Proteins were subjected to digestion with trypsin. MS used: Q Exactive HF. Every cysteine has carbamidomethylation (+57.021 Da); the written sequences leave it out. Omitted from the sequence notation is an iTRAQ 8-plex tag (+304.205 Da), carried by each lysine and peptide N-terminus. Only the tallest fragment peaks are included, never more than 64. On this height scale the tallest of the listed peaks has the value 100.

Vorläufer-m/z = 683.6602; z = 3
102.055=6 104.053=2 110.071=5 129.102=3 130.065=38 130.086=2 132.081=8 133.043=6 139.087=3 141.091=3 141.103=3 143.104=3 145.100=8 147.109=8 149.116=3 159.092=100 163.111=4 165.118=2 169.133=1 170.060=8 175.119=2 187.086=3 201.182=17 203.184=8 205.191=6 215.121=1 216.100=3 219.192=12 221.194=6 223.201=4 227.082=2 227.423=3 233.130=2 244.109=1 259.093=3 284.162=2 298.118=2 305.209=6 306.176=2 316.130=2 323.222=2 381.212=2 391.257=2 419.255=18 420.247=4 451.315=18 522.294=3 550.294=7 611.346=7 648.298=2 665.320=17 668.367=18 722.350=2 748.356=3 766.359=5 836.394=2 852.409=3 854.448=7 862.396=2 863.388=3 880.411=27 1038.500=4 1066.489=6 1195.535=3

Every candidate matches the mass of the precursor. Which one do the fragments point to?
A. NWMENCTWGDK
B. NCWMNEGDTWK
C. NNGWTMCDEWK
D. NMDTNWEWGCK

D - NMDTNWEWGCK.

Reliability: near certain
Fragment assignments: 159.092 = Imm-W; 880.411 = b(5); 419.255 = b(1); 451.315 = y(1); 668.367 = y(3); 665.320 = b(3); 854.448 = y(4); 611.346 = y(2); 550.294 = b(2); 305.209 = whole tag; 102.055 = Imm-E; 133.043 = Imm-C(cam); 1066.489 = b(6); 766.359 = b(4); 1038.500 = a(6); 852.409 = a(5); 522.294 = a(2); 748.356 = b(4)-H2O; 863.388 = b(5)-NH3; 1195.535 = b(7); 104.053 = Imm-M; 862.396 = b(5)-H2O; 306.176 = y(2)²⁺; 391.257 = a(1); 316.130 = internal WE; 298.118 = internal WE-H2O; 648.298 = b(3)-NH3; 244.109 = internal WG